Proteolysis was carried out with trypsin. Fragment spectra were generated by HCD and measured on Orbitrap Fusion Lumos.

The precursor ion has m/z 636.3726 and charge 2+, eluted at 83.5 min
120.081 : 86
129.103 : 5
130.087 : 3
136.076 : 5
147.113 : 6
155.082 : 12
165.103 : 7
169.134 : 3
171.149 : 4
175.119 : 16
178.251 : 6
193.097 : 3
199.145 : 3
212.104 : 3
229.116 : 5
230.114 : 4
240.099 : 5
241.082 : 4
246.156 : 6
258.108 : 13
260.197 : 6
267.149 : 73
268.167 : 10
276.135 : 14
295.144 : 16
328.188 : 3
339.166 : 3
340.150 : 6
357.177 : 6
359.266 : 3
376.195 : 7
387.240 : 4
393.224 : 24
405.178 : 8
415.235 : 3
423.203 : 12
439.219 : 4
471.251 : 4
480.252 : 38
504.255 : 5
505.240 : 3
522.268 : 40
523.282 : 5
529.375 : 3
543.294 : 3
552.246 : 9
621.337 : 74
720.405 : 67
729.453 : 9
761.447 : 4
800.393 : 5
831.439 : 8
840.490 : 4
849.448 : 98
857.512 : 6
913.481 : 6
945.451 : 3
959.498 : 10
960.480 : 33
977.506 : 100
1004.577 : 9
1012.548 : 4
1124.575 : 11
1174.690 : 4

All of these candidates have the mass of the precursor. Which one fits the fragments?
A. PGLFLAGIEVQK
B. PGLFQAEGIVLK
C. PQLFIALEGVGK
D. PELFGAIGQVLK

The peptide is PGLFQAEGIVLK (B).

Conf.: near certain
Ion assignments: {"147.11": "y1+ +K", "260.20": "y2+ +L", "359.27": "y3+ +V", "529.38": "y5+ +GI", "729.45": "y7+ +AE", "857.51": "y8+ +Q", "1004.58": "y9+ +F", "1174.69": "y11+ +GL", "155.08": "b2+ +PG", "268.17": "b3+ +L", "415.24": "b4+ +F", "543.29": "b5+ +Q", "800.39": "b8+ +AEG", "913.48": "b9+ +I", "1012.55": "b10+ +V", "129.10": "y1-H2O+", "130.09": "y1-NH3+", "840.49": "y8-NH3+", "387.24": "a4+", "120.08": "imm F"}
Another precursor seems to contribute: FFQEVVEFAR/2 at m/z 636.32, with y1+ 175.12, y2+ 246.16, b2+ 295.14, y3+ 393.22, b3+ 423.20, y4+ 522.27, b4+ 552.25, y5+ 621.34, y6+ 720.41, y7+ 849.45, y8+ 977.51, y9+ 1124.58